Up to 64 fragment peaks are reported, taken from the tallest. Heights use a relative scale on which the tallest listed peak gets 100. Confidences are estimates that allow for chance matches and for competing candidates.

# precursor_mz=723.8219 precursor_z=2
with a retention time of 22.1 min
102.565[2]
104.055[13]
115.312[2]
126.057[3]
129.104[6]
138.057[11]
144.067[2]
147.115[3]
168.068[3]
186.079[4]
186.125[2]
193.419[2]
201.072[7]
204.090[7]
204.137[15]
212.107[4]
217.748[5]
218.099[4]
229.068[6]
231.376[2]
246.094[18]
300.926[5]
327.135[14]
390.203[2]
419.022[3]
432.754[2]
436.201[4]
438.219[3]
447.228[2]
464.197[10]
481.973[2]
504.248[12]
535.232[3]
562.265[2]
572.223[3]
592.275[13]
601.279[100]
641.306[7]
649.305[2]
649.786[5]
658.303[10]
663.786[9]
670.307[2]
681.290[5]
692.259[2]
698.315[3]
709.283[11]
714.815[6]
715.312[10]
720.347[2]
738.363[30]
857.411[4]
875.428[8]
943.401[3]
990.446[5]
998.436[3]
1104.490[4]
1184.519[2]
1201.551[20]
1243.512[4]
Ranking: {"MNPNDHPHGGGEGK": 0.99}
Modifications: none
Elemental formula: C58H87N21O21S
Monoisotopic mass: 1445.6106 Da
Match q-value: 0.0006
Neutral mass: 1445.629 Da
Order taken from the database: G11-E12
Fragment ions: immonium M (104.055), y1-H2O (129.104), y1 (147.115), y2-H2O (186.125), y2 (204.137), int. NP (212.107), a2 (218.099), b2-NH3 (229.068), b2 (246.094), int. PND (327.135), y4 (390.203), y9 2+ (438.219), y5 (447.228), int. PNDH (464.197), y6 (504.248), int. PHGGGE (535.232), b5 (572.223), y12-H2O 2+ (592.275), y12 2+ (601.279), y7 (641.306), y13-H2O 2+ (649.305), y13-NH3 2+ (649.786), y13 2+ (658.303), a6 (681.290), b6-NH3 (692.259), int. PNDHPH (698.315), b6 (709.283), precursor-H2O 2+ (714.815), precursor-NH3 2+ (715.312), y8-H2O (720.347), y8 (738.363), y9-H2O (857.411), y9 (875.428), b8 (943.401), y10 (990.446), y11 (1104.490), y12-NH3 (1184.519), y12 (1201.551), b12 (1243.512)

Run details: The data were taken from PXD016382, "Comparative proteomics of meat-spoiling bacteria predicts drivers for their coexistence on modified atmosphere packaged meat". Experimental condition: material: bacterial cells; medium: meat simulation medium; time: exponential growth phase. Proteolytic enzyme: trypsin. Precursors were fragmented using HCD; instrument: Q Exactive HF-X.